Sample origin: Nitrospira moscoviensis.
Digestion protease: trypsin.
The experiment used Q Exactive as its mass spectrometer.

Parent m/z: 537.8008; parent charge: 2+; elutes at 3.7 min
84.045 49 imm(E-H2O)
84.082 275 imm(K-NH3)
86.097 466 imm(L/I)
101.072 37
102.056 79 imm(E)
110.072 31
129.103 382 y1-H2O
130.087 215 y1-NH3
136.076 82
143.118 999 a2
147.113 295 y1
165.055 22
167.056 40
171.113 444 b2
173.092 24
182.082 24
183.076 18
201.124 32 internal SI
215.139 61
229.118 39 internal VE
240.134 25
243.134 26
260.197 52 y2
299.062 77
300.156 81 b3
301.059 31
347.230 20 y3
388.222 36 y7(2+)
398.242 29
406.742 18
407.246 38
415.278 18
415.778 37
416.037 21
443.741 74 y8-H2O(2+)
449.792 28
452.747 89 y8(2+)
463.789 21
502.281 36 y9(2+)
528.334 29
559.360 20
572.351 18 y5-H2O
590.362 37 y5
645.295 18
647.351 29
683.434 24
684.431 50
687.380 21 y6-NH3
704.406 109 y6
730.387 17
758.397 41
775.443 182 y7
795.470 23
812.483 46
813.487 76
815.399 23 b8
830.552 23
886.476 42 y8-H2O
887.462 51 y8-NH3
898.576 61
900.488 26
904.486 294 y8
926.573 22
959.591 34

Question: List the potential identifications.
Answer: {"AVEANSRSIK": 0.99}